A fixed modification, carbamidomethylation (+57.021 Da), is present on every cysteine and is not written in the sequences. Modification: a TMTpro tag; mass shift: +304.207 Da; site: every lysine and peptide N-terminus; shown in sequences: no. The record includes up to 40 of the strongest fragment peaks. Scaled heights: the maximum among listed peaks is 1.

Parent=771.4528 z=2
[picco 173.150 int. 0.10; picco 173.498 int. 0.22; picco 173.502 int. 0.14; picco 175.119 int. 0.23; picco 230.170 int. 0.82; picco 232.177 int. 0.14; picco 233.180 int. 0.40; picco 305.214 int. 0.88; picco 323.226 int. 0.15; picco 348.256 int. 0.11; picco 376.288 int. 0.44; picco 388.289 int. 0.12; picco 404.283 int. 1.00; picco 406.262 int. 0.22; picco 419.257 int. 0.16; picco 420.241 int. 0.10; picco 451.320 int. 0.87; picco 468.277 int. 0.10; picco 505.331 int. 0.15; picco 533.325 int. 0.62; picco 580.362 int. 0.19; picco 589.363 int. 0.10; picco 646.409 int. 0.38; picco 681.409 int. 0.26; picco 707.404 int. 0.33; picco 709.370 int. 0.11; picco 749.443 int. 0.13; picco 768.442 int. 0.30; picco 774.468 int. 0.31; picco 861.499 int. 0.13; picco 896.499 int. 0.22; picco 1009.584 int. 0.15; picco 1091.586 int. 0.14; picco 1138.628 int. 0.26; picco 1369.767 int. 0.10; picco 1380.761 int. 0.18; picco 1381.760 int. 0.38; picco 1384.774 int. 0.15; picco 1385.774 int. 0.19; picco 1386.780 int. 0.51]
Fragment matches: 451.320 y(1) | 580.362 y(2) | 681.409 y(3) | 768.442 y(4) | 896.499 y(5) | 1009.584 y(6) | 420.241 b(1) | 533.325 b(2) | 646.409 b(3) | 774.468 b(4) | 861.499 b(5) | 1091.586 b(7) | 505.331 a(2) | 305.214 intact tag
Best match: DLIQSTEK
P(correct): 0.99
Mods: only the fixed ones
Precursor mass error: -3.1 ppm
Intensity explained: 41%
Backbone bonds with an ion: 7 of 7
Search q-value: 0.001

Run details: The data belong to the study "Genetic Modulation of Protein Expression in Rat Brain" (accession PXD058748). Origin (species): Rattus norvegicus. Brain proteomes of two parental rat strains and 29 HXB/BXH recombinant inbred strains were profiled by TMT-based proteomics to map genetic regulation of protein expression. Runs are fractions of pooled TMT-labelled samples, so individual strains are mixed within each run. Conditions of this sample: material: whole brain. Digest: trypsin. The measurements used Orbitrap Fusion as the mass spectrometer and HCD for fragmentation.